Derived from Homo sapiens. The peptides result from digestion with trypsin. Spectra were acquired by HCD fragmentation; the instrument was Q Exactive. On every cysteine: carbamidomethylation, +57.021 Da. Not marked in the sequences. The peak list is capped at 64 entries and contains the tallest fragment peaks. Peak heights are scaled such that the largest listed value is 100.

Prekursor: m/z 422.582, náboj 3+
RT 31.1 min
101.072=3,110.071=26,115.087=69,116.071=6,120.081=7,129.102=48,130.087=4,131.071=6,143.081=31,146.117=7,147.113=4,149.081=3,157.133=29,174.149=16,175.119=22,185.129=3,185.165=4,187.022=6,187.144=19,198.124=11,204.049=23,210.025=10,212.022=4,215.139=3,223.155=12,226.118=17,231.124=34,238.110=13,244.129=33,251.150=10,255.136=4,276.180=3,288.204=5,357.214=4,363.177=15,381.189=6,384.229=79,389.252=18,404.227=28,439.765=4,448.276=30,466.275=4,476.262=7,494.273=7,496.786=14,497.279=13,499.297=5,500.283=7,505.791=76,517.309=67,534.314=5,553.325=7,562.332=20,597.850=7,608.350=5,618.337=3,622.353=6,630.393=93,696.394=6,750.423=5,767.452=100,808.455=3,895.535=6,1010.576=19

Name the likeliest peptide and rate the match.
1. AAIN(deam)KHIQTLR: 0.99

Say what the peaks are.
101.07 (immonium Q), 110.07 (immonium H), 115.09 (a2), 143.08 (b2), 157.13 (AI-CO internal), 175.12 (y1), 185.13 (AI internal), 187.14 (TL-CO internal), 215.14 (TL internal), 223.16 (HI-CO internal), 244.13 (N(deam)K internal), 251.15 (HI internal), 288.20 (y2), 357.21 (IN(deam)K internal), 381.19 (N(deam)KH internal), 384.23 (y6^2), 389.25 (y3), 439.77 (y7-NH3^2), 448.28 (y7^2), 494.27 (IN(deam)KH internal), 496.79 (y8-H2O^2), 497.28 (y8-NH3^2), 499.30 (y4-H2O), 500.28 (y4-NH3), 505.79 (y8^2), 517.31 (y4), 553.33 (y9-H2O^2), 562.33 (y9^2), 597.85 (y10^2), 618.34 (b6-H2O), 630.39 (y5), 750.42 (y6-NH3), 767.45 (y6), 1010.58 (y8)

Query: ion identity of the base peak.
What appears at m/z 767.452 is y6, namely the last 6 residues (HIQTLR), charge 1+.